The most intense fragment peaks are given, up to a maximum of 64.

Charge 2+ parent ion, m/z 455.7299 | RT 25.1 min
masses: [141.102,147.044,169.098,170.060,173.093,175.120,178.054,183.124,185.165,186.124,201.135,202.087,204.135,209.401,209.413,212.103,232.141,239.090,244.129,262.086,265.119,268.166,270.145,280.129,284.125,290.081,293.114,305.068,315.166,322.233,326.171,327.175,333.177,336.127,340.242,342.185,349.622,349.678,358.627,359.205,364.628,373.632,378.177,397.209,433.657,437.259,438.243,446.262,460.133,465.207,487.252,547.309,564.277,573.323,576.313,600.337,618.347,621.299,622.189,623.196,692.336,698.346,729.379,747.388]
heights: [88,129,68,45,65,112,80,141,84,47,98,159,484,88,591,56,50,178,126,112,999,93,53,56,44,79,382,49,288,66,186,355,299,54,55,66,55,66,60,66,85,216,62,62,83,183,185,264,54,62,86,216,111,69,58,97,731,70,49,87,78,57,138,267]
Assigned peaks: 204.135 is y1+, 333.177 is y2+, 446.262 is y3+, 547.309 is y4+, 618.347 is y5+, 747.388 is y6+, 293.114 is b2+, 186.124 is y1-H2O+, 315.166 is y2-H2O+, 600.337 is y5-H2O+, 729.379 is y6-H2O+, 265.119 is a2+, 173.093 is internal-AT
Leading candidate: YEATLEK(+57.02)
Conf.: 70%
Other possibilities: YEATLE(+57.02)K (5%); something else (25%)
The peaks do not settle the modification site.
Observed mass: 909.445 Da

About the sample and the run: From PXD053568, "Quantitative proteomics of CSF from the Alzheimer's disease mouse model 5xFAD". Sample organism: Mus musculus. The study tests how amyloid pathology in the 5xFAD Alzheimer's disease mouse model changes the cerebrospinal fluid proteome, using an improved CSF collection method. CSF from 7-month-old 5xFAD mice and wild-type littermates (n = 5 each) was analysed by label-free LC-MS/MS with both data-dependent and data-independent acquisition. The sample: material: cerebrospinal fluid. Cleavage enzyme: trypsin. How were the spectra acquired? On Q Exactive HF, using HCD.